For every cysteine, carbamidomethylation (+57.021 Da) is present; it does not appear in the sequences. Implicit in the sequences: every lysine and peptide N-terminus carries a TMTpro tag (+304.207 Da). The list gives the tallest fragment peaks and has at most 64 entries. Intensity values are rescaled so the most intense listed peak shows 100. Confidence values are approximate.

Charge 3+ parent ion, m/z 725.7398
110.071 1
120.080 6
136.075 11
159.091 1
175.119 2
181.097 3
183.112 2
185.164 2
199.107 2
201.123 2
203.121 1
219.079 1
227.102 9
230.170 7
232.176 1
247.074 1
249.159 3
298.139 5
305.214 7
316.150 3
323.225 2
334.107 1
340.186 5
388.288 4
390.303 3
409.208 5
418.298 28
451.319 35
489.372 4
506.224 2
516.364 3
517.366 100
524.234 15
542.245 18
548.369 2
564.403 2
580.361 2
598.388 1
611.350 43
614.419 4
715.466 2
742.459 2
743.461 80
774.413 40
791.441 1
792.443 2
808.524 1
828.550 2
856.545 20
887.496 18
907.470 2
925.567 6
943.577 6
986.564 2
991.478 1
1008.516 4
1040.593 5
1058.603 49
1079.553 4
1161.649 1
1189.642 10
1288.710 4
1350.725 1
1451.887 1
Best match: LVPELSDMVIYCK (confidence 99%)
Modifications: only the fixed ones
Chemical formula: C86[13C]14H165N17[15N]4O27S2
Calculated monoisotopic mass: 2174.1976 Da
Share of listed intensity explained: 86%
Bond coverage: 12 of 12
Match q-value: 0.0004
From protein: 1-phosphatidylinositol 4,5-bisphosphate phosphodiesterase delta-1 (Plcd1, Q8R3B1)
Location: 488-500
Taxon: Mus musculus
Measured neutral mass: 2174.198 Da
Fragment annotation:
136.075	imm. Y
183.112	int(LS-H2O)
199.107	int(PE-CO)
201.123	int(LS)
219.079	int(DM-CO)
227.102	int(PE)
247.074	int(DM)
298.139	int(LSD-H2O)
305.214	tag ion
316.150	int(LSD)
334.107	int(SDM)
340.186	int(PEL)
390.303	a1
418.298	b1
451.319	y1
489.372	a2
517.366	b2
542.245	int(PELSD)
611.350	y2
614.419	b3
715.466	a4
743.461	b4
774.413	y3
828.550	a5
856.545	b5
887.496	y4
925.567	b6-H2O
943.577	b6
986.564	y5
1040.593	b7-H2O
1058.603	b7
1161.649	a8
1189.642	b8
1288.710	b9

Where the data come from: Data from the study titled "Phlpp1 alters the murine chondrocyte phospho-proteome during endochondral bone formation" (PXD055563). Organism: Mus musculus. Experimental condition: material: chondrocytes; extract: total protein (unenriched); fraction: 01. Enzyme used for proteolysis: trypsin. Measurements were performed with Orbitrap Fusion Lumos as the instrument.